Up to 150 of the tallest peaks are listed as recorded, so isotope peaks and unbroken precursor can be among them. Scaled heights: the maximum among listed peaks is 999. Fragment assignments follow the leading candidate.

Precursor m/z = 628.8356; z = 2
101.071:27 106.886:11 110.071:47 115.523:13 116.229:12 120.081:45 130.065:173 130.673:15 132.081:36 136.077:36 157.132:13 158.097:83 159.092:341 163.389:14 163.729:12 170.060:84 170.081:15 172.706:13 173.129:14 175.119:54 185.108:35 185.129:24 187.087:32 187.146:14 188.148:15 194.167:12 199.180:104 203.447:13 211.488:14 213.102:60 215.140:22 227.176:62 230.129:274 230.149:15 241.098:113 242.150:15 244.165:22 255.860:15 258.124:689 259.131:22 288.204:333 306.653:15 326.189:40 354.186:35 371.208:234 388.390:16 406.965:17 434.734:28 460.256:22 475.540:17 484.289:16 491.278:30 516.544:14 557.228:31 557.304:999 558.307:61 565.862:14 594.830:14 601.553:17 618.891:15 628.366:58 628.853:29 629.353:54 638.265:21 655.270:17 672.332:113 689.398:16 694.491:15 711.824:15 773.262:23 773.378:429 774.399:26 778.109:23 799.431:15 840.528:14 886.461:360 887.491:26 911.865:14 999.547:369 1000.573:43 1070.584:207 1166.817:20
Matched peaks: 175.119 [y1 +R] | 288.204 [y2 +I] | 460.256 [y4 +GD] | 557.304 [y5 +P] | 672.332 [y6 +D] | 773.378 [y7 +T] | 886.461 [y8 +L] | 999.547 [y9 +L] | 1070.584 [y10 +A] | 258.124 [b2 +WA] | 371.208 [b3 +L] | 484.289 [b4 +L] | 434.734 [y8-H2O 2+] | 230.129 [a2] | 157.132 [AL-CO internal] | 185.129 [AL internal] | 187.146 [LT-CO internal] | 199.180 [LL-CO internal] | 215.140 [LT internal] | 227.176 [LL internal] | 159.092 [immonium W] | 558.307 [y5 M+1]
Candidate: WALLTDPGDIR
Estimated confidence: 0.99
Chemical formula: C57H89N15O17; Calculated mass: 1255.6561 Da; Mass error: +0.4 ppm; Protein's organism: Homo sapiens; Neutral mass: 1255.657 Da; Order taken from the database: G8-D9

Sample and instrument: Species: Homo sapiens. Protein cleavage by trypsin. The experiment used HCD for fragmentation.